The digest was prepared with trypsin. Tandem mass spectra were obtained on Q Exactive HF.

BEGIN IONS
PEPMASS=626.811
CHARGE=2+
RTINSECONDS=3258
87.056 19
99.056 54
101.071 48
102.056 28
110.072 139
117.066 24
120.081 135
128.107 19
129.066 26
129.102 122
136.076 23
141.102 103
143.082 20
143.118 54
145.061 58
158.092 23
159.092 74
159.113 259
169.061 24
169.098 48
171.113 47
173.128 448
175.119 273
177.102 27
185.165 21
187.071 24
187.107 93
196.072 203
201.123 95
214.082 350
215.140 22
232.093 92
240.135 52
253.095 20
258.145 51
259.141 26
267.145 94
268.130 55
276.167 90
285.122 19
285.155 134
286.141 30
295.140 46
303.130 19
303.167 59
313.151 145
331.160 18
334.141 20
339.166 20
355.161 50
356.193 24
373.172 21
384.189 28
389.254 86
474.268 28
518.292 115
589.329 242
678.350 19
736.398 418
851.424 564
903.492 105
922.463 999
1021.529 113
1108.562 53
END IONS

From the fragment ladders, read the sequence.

A neutral mass of 1251.607 Da follows from the precursor at m/z 626.811 with charge 2+.

The y ladder begins at 19.018 (water plus a proton) and is read from the C-terminus:
y1 175.119: +156.101 = R
y2 276.167: +101.048 = T
y3 389.254: +113.087 = L/I
y4 518.292: +129.038 = E
y5 589.329: +71.037 = A
y6 736.398: +147.069 = F
y7 851.424: +115.026 = D
y8 922.463: +71.039 = A
y9 1021.529: +99.066 = V
y10 1108.562: +87.033 = S
Last y ion to whole peptide (MH+): 144.05 = perhaps G + S (order unknown)

Here is the b series, read from the N-terminus and starting from a proton (1.007):
b2 145.061: +144.054 = perhaps G + S (order unknown)
b3 232.093: +87.032 = S
b4 331.160: +99.067 = V

From these steps alone: [144.054]SVADFAELTR. Read L as L or I.

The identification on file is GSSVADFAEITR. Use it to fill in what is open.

The gap of 144.054 is GS, calculated 144.053.
Total: 1251.610 Da calculated, 1251.607 Da from the precursor.

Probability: 0.99
Explained peaks: {"922.46": "y8+", "851.42": "y7+", "736.40": "y6+", "214.08": "b3-H2O+", "175.12": "y1+", "159.11": "internal SV-CO", "589.33": "y5+", "313.15": "b4-H2O+", "120.08": "imm F", "518.29": "y4+", "1021.53": "y9+", "187.11": "internal SV", "232.09": "b3+", "276.17": "y2+", "389.25": "y3+", "303.17": "a4+", "145.06": "b2+", "143.12": "internal VA-CO", "1108.56": "y10+", "240.14": "internal SVA-H2O", "258.15": "internal SVA", "169.10": "internal SV-H2O", "171.11": "internal VA", "286.14": "internal VAD", "102.06": "imm E", "384.19": "b5-H2O+", "259.14": "y2-NH3+", "117.07": "a2+", "187.07": "internal AD", "158.09": "y1-NH3+", "215.14": "internal IT", "373.17": "internal SVAD", "334.14": "internal ADF", "331.16": "b4+"}